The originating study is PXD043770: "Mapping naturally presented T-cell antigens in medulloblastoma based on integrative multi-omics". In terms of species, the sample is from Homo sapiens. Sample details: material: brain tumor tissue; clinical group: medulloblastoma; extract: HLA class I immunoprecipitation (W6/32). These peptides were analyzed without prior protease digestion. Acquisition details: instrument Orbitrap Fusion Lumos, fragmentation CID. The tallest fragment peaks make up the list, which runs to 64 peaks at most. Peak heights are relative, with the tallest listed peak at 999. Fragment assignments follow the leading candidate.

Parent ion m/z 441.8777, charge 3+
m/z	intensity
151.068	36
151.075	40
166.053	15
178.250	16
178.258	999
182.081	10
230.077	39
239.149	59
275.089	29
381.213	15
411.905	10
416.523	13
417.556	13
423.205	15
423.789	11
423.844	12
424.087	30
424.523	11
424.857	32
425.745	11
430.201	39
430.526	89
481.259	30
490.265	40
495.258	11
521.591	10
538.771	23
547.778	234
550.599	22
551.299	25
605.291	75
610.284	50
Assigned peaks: y9^2 at 547.778, y10^2 at 605.291, y8^2 at 490.265, b2 at 230.077, y8-H2O^2 at 481.259, y9-H2O^2 at 538.771, y3 at 381.213, y7^2 at 425.745, y4 at 495.258, y1 at 182.081
Peptide candidates: {"NDDEKLNNAKY": "99%"}
Modified residues: none; Calculated mass: 1322.6103 Da; Precursor error: +0.8 ppm; Backbone bonds with an ion: 7 of 10; Taxon: Homo sapiens; Residues whose order the peaks leave open: K5-N7, A9-K10